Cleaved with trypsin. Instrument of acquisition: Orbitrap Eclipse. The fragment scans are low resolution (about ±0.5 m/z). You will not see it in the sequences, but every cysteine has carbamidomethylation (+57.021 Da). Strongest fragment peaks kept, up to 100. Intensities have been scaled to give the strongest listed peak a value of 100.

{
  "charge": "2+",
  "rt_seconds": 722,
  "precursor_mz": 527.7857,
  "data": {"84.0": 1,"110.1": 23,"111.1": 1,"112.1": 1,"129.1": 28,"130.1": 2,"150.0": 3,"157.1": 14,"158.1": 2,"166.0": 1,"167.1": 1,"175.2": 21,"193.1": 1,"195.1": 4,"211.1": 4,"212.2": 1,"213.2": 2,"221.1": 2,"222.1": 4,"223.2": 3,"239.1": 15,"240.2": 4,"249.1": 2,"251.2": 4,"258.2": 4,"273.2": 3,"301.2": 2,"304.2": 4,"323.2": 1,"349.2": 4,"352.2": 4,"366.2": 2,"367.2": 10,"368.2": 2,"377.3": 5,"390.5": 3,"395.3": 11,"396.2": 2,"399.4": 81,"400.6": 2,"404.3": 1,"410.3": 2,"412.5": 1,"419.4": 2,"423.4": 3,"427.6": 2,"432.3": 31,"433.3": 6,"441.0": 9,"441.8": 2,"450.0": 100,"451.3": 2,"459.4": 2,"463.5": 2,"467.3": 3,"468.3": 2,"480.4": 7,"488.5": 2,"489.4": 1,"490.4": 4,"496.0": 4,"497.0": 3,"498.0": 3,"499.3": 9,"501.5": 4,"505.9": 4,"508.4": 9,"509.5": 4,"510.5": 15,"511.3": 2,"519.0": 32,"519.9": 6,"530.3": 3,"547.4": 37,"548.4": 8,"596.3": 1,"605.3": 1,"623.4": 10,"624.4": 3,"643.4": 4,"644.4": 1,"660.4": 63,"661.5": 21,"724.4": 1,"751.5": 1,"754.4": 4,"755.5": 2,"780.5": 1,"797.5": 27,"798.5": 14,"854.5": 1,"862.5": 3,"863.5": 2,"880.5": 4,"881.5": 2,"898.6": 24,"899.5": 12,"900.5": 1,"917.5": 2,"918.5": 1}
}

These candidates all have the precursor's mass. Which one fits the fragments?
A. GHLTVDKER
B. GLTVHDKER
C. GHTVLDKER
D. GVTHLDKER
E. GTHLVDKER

Answer: D

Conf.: 0.99
Fragment annotation: 175.2 (y1), 304.2 (y2), 432.3 (y3), 547.4 (y4), 660.4 (y5), 797.5 (y6), 399.4 (y6^2), 898.6 (y7), 450.0 (y7^2), 499.3 (y8^2), 157.1 (b2), 258.2 (b3), 395.3 (b4), 508.4 (b5), 623.4 (b6), 530.3 (y4-NH3), 643.4 (y5-NH3), 377.3 (b4-H2O), 862.5 (b8-H2O), 129.1 (a2), 480.4 (a5), 367.2 (a4 or b7-H2O^2), 441.0 (b8^2 or y7-H2O^2), 519.0 (parent-H2O^2), 110.1 (imm. H), 396.2 (b4 iso1), 433.3 (y3 iso1), 509.5 (b5 iso1), 548.4 (y4 iso1), 624.4 (b6 iso1), 644.4 (y5-NH3 iso1), 661.5 (y5 iso1), 798.5 (y6 iso1), 899.5 (y7 iso1)